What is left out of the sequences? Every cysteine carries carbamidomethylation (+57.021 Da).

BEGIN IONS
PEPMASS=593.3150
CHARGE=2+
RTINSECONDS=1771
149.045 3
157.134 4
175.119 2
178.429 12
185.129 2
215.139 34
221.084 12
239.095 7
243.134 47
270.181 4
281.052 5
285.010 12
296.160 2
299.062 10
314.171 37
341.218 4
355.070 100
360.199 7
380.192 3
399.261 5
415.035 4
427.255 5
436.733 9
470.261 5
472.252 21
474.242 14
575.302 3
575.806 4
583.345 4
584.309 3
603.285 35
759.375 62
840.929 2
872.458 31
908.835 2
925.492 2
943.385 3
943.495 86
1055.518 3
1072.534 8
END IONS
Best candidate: LEALK[+27.9949]ENGGAR (good, 90%)
Modifications: formylation on K5
Calculated monoisotopic mass: 1184.6150 Da
Precursor error: +0.4 ppm
Intensity explained: 71%
Protein: Apolipoprotein A-I (APOA1, P02647)
Protein's organism: Homo sapiens
Stretches of unproven order: G8-A10
Peak assignments: y1 +R at 175.119, y4 +GGA at 360.199, y5 +N at 474.242, y6 +E at 603.285, y7 +K[+27.9949] at 759.375, y7^2 at 380.192, y8 +L at 872.458, y8^2 at 436.733, y9 +A at 943.495, y9^2 at 472.252, y10 +E at 1072.534, b2 +LE at 243.134, b3 +A at 314.171, b4 +L at 427.255, b5 +K[+27.9949] at 583.345, y9-18 at 925.492, y10-17 at 1055.518, b3-18 at 296.160, a2 at 215.139, a4 at 399.261, precursor-18^2 at 584.309, int(AL-28) at 157.134, int(AL) at 185.129, int(LK[+27.9949]) at 270.181, int(ALK[+27.9949]) at 341.218, int(EALK[+27.9949]) at 470.261

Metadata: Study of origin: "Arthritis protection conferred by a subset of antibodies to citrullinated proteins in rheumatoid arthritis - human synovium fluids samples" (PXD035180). The biological material was derived from Homo sapiens. Sample conditions: material: synovial fluid, immunoprecipitated; clinical group: rheumatoid arthritis. Protein digestion was performed with trypsin. Instrument used: Orbitrap Fusion Lumos. Fragmentation used: HCD.